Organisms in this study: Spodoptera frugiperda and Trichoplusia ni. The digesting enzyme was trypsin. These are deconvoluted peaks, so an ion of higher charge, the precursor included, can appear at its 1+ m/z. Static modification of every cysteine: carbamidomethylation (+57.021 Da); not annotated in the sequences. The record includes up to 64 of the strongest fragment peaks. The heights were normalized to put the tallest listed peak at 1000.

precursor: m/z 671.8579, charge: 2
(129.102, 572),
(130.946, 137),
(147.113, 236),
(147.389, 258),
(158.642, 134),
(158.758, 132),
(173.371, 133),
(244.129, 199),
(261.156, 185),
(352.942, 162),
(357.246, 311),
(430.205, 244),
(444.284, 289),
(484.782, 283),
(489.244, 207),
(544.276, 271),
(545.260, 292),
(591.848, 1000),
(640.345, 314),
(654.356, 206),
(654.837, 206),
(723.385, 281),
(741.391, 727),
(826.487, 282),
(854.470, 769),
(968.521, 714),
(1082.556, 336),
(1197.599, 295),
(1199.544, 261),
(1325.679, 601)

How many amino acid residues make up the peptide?
12 residues in total.

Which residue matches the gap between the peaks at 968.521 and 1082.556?
A gap of 114.035 fits asparagine (N), residue mass 114.043.

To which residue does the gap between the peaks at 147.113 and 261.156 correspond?
For a gap of 114.043, the match is asparagine (N), with residue mass 114.043.

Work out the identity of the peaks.
147.11 = y1 +K, 261.16 = y2 +N, 489.24 = y4 +NN, 430.21 = b4, 640.35 = b6 +PL, 741.39 = b7 +T, 854.47 = b8 +I, 968.52 = b9 +N, 1082.56 = b10 +N, 129.10 = y1-H2O, 244.13 = y2-NH3, 723.39 = b7-H2O

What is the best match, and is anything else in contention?
RGSEPLTINNNK (prob. 99%)

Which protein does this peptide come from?
P3 protein-like isoform X1 (LOC113495385, A0A7E5VNY5, Trichoplusia ni), residues 115 to 126.

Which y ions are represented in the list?
y1, y2 and y4.

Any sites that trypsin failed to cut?
1; cleavage was missed after R1.

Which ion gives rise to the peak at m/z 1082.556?
For m/z 1082.556, the assignment is b10: the first 10 residues (RGSEPLTINN), charge 1+.